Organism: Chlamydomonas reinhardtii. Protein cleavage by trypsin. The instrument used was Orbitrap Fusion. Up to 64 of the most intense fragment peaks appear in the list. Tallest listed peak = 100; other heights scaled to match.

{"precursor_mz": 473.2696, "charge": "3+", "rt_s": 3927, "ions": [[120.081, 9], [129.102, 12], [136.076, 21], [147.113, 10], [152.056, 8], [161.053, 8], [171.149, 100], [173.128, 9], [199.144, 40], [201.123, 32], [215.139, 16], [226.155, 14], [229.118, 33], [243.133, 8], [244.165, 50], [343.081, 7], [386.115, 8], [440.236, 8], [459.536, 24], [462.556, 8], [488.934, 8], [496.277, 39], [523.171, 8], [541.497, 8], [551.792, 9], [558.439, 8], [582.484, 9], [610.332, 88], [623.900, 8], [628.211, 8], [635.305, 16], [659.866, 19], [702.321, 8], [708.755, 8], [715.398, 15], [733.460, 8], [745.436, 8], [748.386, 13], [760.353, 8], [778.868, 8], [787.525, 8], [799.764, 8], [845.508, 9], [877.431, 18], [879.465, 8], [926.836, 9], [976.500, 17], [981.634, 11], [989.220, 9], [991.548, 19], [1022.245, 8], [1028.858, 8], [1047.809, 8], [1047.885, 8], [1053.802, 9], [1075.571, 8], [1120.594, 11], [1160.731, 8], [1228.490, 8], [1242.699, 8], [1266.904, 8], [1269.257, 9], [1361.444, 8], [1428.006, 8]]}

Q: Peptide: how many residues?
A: Residues: 12.

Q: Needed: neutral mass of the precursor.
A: A neutral mass of 1416.787 Da follows from (m/z − 1.00728) × 3.

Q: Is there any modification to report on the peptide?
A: No, none.

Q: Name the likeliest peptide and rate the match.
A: VVVELYDKEVPK
Match probability: 0.99
Next best: none

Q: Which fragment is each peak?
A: a2 171.149 | y10^2 610.332 | y2 244.165 | b2 199.144 | y8^2 496.277 | int(VE) 229.118 | int(VE-CO) 201.123 | imm. Y 136.076 | y8 991.548 | y11^2 659.866 | int(EL-CO) 215.139 | y6 715.398 | y2-H2O 226.155 | y1-H2O 129.102 | y9 1120.594 | y1 147.113 | y9-H2O^2 551.792 | b9 1075.571 | int(EL) 243.133

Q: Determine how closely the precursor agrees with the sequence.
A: The m/z should be 473.2694 in theory, so the error is +0.4 ppm.

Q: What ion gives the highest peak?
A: That peak, m/z 171.149, is a2: the first 2 residues (VV), charge 1+, minus CO.